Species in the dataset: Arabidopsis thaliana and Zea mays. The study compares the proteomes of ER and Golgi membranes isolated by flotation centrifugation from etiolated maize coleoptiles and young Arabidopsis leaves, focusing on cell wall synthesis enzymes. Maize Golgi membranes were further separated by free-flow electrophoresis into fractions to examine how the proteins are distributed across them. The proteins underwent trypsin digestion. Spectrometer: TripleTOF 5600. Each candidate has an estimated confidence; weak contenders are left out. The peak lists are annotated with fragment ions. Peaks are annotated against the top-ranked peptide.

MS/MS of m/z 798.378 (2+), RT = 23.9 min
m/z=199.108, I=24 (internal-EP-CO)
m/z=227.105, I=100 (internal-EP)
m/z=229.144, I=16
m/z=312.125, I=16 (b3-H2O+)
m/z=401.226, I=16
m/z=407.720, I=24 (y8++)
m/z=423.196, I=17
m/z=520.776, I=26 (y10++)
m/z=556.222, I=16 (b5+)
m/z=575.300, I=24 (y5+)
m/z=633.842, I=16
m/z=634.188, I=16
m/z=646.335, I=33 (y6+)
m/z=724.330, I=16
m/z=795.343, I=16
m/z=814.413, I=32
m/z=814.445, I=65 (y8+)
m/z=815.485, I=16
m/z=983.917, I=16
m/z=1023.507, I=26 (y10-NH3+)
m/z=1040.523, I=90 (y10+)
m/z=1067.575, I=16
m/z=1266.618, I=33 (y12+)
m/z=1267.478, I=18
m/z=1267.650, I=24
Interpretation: EAEPEPEPAAAEEVK (0.90)
Share of listed intensity explained: 67%; Cleavages seen: 5 of 14; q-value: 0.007; Neutral mass: 1594.741 Da